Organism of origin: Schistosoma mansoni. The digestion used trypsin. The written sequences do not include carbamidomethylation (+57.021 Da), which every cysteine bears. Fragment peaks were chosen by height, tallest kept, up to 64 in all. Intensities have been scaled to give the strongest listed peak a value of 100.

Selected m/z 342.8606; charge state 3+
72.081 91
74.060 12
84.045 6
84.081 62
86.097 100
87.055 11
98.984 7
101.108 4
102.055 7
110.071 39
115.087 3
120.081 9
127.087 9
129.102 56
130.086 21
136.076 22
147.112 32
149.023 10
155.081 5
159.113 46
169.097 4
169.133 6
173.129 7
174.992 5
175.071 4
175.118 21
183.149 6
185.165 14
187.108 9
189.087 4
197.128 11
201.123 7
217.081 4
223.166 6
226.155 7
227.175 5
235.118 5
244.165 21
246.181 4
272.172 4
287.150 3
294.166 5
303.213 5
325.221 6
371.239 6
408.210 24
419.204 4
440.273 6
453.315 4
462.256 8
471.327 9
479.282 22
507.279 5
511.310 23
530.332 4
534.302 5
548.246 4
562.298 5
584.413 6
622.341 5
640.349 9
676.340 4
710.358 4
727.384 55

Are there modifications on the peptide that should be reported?
The answer is no.

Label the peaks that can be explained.
72.081 imm(V), 84.045 imm(E-H2O), 84.081 imm(K-NH3), 86.097 imm(L/I), 101.108 imm(K), 102.055 imm(E), 110.071 imm(H), 173.129 a2, 175.118 y1, 201.123 b2, 303.213 y2, 440.273 y3, 511.310 y4, 622.341 y5-H2O, 640.349 y5, 710.358 y6-NH3, 727.384 y6

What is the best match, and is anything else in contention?
#1 LSVSEAHKR	0.99

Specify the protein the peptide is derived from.
Putative dynactin subunit (A0A3Q0KGS9), residues 51 to 59 (shared; other genes: 1).

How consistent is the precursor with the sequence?
The expected m/z is 342.8612, making the error -1.8 ppm.